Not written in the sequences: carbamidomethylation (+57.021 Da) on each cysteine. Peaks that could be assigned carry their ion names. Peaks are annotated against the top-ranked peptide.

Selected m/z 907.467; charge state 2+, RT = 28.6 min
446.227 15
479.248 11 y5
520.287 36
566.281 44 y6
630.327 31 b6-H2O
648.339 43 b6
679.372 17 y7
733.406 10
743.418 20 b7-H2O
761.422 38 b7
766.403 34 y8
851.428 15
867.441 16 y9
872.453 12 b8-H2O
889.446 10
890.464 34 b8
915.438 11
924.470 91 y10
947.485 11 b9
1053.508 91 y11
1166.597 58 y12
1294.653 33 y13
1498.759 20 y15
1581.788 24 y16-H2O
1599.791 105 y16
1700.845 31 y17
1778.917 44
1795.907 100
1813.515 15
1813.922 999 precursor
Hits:
1. LTTGFQLEGTSLSSSTGK, 99%
Theoretical neutral mass: 1812.9105 Da; Share of listed intensity explained: 87%; Cleavages seen: 12 of 17; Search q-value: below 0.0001; Observed mass: 1812.919 Da; Order not fixed by the main ion series: G4-F5, S14-K18

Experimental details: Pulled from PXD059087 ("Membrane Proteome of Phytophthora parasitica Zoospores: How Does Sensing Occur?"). In terms of species, the sample is from Phytophthora nicotianae. The sample: material: zoospore flagella membrane fraction; time: zoospore stage; medium: V8 liquid medium, then 2% water agar for 7 days, zoospores released in water; extract: membrane-enriched (Mem-PER), SDS-PAGE gel band in-gel tryptic digest. Digest: trypsin. MS/MS acquired on timsTOF Pro.